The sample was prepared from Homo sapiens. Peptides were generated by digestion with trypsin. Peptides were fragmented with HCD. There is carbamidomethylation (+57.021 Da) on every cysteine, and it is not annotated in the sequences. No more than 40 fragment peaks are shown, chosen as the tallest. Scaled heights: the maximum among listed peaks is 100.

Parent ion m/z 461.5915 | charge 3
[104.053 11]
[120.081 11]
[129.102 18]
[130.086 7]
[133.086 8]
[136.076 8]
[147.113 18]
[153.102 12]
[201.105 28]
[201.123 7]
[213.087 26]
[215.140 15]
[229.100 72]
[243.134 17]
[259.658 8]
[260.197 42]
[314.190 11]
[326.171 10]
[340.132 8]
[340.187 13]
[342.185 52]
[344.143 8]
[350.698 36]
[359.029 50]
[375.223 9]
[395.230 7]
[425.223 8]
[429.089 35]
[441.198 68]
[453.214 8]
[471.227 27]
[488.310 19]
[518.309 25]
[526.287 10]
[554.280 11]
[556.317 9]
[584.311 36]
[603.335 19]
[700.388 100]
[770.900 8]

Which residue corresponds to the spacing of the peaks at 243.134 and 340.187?
With a residue mass of 97.053, proline (P) matches the gap of 97.053.

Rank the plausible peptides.
LEPMIVPDLDLK (secure, 99%)

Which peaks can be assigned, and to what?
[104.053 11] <immonium M>
[120.081 11] <unassigned>
[129.102 18] <y1-H2O>
[130.086 7] <y1-NH3>
[133.086 8] <unassigned>
[136.076 8] <unassigned>
[147.113 18] <y1>
[153.102 12] <unassigned>
[201.105 28] <PM-CO internal>
[201.123 7] <unassigned>
[213.087 26] <PD internal>
[215.140 15] <a2>
[229.100 72] <PM internal>
[243.134 17] <b2>
[259.658 8] <unassigned>
[260.197 42] <y2>
[314.190 11] <unassigned>
[326.171 10] <PDL internal>
[340.132 8] <unassigned>
[340.187 13] <b3>
[342.185 52] <y6-NH3++>
[344.143 8] <DLD internal>
[350.698 36] <y6++>
[359.029 50] <unassigned>
[375.223 9] <y3>
[395.230 7] <unassigned>
[425.223 8] <unassigned>
[429.089 35] <unassigned>
[441.198 68] <PDLD internal>
[453.214 8] <b4-H2O>
[471.227 27] <b4>
[488.310 19] <y4>
[518.309 25] <unassigned>
[526.287 10] <unassigned>
[554.280 11] <PDLDL internal>
[556.317 9] <a5>
[584.311 36] <b5>
[603.335 19] <y5>
[700.388 100] <y6>
[770.900 8] <unassigned>